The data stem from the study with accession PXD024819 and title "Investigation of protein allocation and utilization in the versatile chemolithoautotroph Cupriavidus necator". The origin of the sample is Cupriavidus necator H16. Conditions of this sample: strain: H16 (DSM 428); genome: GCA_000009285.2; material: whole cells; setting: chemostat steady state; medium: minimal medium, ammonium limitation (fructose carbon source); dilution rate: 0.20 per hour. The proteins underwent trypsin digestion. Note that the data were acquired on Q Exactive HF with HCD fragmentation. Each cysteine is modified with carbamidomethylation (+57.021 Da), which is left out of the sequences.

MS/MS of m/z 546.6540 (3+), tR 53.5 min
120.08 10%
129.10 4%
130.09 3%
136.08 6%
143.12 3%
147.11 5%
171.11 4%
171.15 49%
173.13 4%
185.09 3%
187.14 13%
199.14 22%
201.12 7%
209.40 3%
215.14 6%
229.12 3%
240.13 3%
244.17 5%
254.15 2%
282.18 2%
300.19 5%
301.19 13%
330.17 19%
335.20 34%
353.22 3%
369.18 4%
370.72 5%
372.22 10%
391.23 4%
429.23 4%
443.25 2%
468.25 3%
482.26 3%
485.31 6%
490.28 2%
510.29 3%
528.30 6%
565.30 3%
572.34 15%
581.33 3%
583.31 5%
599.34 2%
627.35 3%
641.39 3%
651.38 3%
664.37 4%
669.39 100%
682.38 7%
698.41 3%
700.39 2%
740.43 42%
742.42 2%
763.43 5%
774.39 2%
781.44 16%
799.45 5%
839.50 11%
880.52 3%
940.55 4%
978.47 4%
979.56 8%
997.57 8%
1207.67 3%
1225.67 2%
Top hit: VVTLDLGTVAPSLAGPK
Confidence in the match: very high
Modifications: none | Formula: C74H128N18O23 | Share of listed intensity explained: 85% | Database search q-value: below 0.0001 | Species: Cupriavidus necator | Measured neutral mass: 1636.940 Da | Order not fixed by the main ion series: none
Peak labels: 129.10 [y1-18] | 130.09 [y1-17] | 143.12 [internal LG-28] | 147.11 [y1] | 171.11 [internal LG] | 171.15 [a2] | 173.13 [internal VT-28] | 185.09 [internal PS] | 187.14 [internal TL-28] | 199.14 [b2] | 201.12 [internal VT] | 215.14 [internal TL] | 229.12 [internal LD] | 244.17 [y2] | 282.18 [b3-18] | 300.19 [b3] | 301.19 [y3] | 330.17 [internal TLD] | 335.20 [y7^2] | 370.72 [y8^2] | 372.22 [y4] | 429.23 [internal VTLD] | 443.25 [internal TLDL] | 485.31 [y5] | 490.28 [y11-18^2] | 510.29 [b5-18] | 528.30 [b5] | 572.34 [y6] | 641.39 [b6] | 651.38 [y7-18] | 669.39 [y7] | 698.41 [b7] | 740.43 [y8] | 781.44 [b8-18] | 799.45 [b8] | 839.50 [y9] | 880.52 [b9-18] | 940.55 [y10] | 979.56 [y11-18] | 997.57 [y11] | 1207.67 [y13-18] | 1225.67 [y13]